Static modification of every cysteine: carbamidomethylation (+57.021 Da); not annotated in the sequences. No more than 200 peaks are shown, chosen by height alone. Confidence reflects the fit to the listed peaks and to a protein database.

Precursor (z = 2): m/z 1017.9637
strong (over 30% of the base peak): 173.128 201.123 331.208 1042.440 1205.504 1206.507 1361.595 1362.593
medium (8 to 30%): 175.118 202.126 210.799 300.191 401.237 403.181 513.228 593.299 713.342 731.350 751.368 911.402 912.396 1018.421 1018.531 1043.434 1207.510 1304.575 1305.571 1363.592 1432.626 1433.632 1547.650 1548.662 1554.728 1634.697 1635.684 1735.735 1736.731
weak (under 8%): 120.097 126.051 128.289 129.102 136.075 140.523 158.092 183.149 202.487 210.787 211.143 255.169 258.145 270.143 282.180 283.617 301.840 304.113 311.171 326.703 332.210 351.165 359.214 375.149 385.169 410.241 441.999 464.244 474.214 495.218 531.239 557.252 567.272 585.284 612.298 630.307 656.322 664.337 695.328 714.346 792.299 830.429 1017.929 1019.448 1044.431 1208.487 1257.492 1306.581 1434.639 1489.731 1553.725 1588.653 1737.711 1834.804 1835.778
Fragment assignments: 136.075 is imm Y, 158.092 is y1-NH3, 173.128 is a2, 175.118 is y1, 201.123 is b2, 202.126 is b2 isotope, 282.180 is b3-H2O, 300.191 is b3, 304.113 is int(TSD), 331.208 is y3, 332.210 is y3 isotope, 375.149 is int(TSDA), 401.237 is b4, 403.181 is int(VTSD), 585.284 is b6-H2O, 593.299 is y5, 656.322 is b7-H2O, 664.337 is y6, 713.342 is b8-H2O, 714.346 is b8-H2O isotope, 731.350 is b8, 751.368 is y7, 830.429 is b9, 911.402 is y8, 1042.440 is y9, 1205.504 is y10, 1206.507 is y10 isotope, 1207.510 is y10 2nd isotope, 1304.575 is y11, 1305.571 is y11 isotope, 1306.581 is y11 2nd isotope, 1361.595 is y12, 1362.593 is y12 isotope, 1363.592 is y12 2nd isotope, 1432.626 is y13, 1433.632 is y13 isotope, 1434.639 is y13 2nd isotope, 1547.650 is y14, 1548.662 is y14 isotope, 1634.697 is y15, 1735.735 is y16, 1736.731 is y16 isotope, 1834.804 is y17
Sequences that fit:
#1 TVVTSDAGVYMCSAFDGVR | confident, 99%
Elemental formula: C86H135N23O30S2
Theoretical neutral mass: 2033.9187 Da
Mass error: -2.9 ppm
Share of listed intensity explained: 76%
Backbone bonds with an ion: 15 of 18
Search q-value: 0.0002

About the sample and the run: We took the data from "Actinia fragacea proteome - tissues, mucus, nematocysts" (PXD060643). Species sampled: Actinia fragacea. Conditions of this sample: material: nematocysts; extract: SDT buffer protein extract, trypsin digest. Digested with trypsin. Measurements were performed with Q Exactive HF as the instrument.